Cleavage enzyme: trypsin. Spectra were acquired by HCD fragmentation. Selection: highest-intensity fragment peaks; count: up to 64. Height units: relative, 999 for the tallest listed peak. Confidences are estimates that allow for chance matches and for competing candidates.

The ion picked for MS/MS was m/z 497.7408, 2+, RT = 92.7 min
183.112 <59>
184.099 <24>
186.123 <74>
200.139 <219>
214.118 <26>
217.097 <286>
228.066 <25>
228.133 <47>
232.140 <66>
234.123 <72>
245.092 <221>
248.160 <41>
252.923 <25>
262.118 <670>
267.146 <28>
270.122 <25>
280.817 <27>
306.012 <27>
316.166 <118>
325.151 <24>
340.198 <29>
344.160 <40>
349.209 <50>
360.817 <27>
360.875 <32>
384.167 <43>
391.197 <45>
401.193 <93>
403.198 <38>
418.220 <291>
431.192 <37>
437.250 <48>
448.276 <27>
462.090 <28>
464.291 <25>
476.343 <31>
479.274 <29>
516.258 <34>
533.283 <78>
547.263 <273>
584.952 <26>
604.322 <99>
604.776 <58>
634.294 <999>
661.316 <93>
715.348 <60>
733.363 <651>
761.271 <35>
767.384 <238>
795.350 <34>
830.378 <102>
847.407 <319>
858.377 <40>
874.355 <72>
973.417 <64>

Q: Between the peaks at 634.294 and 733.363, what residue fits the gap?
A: The spacing of 99.069 matches valine (V), whose residue mass is 99.068.

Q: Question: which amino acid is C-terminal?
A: Arginine, written R.

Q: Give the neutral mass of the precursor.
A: Applying (m/z − 1.00728) × 2 yields 993.467 Da.

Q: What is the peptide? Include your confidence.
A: FNVSEWGR (high, 99%)

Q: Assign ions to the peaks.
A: 634.294 is y5, 262.118 is b2, 733.363 is y6, 847.407 is y7, 418.220 is y3, 547.263 is y4, 245.092 is b2-NH3, 830.378 is y7-NH3, 401.193 is y3-NH3, 186.123 is int(NV-CO), 234.123 is a2, 232.140 is y2, 715.348 is y6-H2O, 344.160 is b3-NH3, 431.192 is b4-NH3, 214.118 is int(NV)